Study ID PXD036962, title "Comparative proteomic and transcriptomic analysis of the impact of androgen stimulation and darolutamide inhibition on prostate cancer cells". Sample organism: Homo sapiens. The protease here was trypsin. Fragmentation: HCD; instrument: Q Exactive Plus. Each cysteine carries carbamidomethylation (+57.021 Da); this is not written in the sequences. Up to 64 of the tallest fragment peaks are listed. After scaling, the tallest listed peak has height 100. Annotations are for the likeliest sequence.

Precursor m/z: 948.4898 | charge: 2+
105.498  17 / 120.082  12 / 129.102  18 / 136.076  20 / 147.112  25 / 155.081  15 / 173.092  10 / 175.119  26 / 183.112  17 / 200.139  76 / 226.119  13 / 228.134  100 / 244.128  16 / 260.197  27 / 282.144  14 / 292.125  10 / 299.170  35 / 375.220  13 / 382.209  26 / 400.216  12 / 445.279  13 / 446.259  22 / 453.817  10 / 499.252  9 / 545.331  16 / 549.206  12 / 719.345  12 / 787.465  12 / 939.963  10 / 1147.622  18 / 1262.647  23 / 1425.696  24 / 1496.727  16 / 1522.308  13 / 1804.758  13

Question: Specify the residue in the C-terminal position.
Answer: Lysine, written K.

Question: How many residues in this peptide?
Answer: 17 residues long.

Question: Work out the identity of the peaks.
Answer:
* 147.112 = y1+
* 260.197 = y2+
* 375.220 = y3+
* 446.259 = y4+
* 545.331 = y5+
* 787.465 = y7+
* 1147.622 = y10+
* 1262.647 = y11+
* 228.134 = b2+
* 299.170 = b3+
* 400.216 = b4+
* 129.102 = y1-H2O+
* 282.144 = b3-NH3+
* 382.209 = b4-H2O+
* 200.139 = a2+
* 939.963 = prec-NH3++
* 155.081 = int. AT-H2O
* 173.092 = int. AT
* 226.119 = int. ATA-H2O
* 244.128 = int. ATA
* 120.082 = imm F
* 136.076 = imm Y

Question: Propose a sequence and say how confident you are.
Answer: NLATAYDNFVELVAN[+0.9840]LK - 0.99